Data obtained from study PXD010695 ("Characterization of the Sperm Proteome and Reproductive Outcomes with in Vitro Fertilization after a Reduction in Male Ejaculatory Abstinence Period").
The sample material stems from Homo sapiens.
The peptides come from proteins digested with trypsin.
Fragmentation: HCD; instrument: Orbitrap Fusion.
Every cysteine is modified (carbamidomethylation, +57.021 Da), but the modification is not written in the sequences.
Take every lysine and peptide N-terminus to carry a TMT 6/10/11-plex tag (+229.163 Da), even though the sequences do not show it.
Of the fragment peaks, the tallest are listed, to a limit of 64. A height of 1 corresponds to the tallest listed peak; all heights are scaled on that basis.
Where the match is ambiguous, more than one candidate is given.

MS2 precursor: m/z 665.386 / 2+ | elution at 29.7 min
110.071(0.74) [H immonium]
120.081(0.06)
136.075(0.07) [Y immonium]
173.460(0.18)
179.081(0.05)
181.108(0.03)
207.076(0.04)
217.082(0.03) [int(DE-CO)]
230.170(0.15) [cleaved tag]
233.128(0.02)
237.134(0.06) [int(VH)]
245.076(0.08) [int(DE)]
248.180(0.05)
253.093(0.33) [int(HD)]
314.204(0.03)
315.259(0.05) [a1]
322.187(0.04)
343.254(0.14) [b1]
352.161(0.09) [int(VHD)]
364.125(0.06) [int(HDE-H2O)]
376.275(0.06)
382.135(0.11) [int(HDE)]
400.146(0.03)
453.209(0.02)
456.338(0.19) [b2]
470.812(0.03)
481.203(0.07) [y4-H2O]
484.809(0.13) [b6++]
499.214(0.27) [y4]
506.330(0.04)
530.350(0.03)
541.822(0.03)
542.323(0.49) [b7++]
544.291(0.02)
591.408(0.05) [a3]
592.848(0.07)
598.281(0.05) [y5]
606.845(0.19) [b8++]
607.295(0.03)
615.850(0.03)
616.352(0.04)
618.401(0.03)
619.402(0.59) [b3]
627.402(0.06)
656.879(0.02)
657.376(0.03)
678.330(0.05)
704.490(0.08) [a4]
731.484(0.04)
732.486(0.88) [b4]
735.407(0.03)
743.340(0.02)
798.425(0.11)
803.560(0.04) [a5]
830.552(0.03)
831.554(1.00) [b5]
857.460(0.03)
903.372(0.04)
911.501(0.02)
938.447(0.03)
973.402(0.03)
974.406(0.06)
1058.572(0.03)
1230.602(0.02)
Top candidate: IIYIVHDEV, confident
Explained intensity: 79%
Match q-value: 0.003
From protein: Proteasome subunit alpha type-3 (PSMA3, P25788)
Species: Homo sapiens
Measured neutral mass: 1328.757 Da
Order not shown by the fragments: none